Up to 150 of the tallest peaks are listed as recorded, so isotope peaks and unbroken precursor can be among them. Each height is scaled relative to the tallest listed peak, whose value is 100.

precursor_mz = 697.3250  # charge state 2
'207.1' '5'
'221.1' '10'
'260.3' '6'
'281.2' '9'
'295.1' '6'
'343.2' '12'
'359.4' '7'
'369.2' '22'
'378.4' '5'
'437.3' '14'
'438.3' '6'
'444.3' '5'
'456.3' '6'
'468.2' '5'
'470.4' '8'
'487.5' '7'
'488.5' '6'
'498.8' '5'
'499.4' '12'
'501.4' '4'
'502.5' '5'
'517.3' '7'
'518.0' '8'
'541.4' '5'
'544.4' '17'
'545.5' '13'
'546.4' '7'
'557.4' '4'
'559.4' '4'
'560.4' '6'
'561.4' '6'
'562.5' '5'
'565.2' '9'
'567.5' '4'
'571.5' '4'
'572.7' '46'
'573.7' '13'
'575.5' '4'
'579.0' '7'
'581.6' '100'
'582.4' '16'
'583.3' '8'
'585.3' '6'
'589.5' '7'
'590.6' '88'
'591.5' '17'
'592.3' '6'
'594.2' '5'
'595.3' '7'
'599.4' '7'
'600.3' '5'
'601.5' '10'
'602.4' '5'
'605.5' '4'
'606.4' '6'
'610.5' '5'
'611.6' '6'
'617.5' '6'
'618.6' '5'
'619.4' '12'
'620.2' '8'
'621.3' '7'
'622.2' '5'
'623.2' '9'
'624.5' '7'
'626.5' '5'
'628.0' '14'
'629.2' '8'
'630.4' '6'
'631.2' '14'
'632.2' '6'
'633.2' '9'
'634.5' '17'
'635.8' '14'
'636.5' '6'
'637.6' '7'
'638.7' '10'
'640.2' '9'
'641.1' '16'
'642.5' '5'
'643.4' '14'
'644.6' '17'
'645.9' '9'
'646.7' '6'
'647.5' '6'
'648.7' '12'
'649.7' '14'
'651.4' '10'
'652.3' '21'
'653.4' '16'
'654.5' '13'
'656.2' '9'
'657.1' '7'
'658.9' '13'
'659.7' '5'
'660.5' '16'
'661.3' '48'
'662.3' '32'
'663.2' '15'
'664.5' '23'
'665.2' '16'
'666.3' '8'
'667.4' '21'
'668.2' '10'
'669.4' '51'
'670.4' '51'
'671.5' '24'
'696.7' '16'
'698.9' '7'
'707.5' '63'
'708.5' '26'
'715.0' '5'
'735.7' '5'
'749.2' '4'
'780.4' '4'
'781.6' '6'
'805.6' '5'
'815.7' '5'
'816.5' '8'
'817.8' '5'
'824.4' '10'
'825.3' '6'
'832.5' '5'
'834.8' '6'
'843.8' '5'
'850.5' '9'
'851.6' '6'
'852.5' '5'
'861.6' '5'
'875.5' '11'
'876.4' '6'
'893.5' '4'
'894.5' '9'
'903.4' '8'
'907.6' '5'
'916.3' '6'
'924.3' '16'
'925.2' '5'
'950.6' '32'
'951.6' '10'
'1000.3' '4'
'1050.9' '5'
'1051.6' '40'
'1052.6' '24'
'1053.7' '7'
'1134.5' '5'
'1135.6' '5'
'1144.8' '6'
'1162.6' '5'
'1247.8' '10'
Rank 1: DVQTY(+79.97)YGQVLK
Conf.: near certain, 98%
Precursor error: +2.0 ppm
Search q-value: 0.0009
Protein: Arsenite methyltransferase (AS3MT, Q9HBK9)
Residues: 12-22
Organism: Homo sapiens
Measured neutral mass: 1392.635 Da
Marked peaks:
mz,ion
260.3,y2+
343.2,b3+
359.4,y3+
444.3,b4+
470.4,y4-NH3+
487.5,y4+
544.4,y5+
590.6,y9++
669.4,b5-H2O+
670.4,b5-NH3+
671.5,b5-NH3+ iso1
707.5,y6+
708.5,y6+ iso1
850.5,b6+
851.6,b6+ iso1
950.6,y7+
951.6,y7+ iso1
1051.6,y8+
1052.6,y8+ iso1
1134.5,b9+
1247.8,b10+

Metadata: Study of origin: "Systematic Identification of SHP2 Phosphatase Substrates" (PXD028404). Sample origin: Homo sapiens. Experimental condition: strain: HEK293 SHP2 knockout; material: cells; genotype: SHP2 C459S/D425A substrate-trapping mutant; treatment: EGF; extract: global, PT66 phosphotyrosine antibody and PolyMAC enrichment. The proteins underwent trypsin digestion. Instrument: LTQ Orbitrap Velos, CID. Fragment m/z values are accurate only to about 0.5.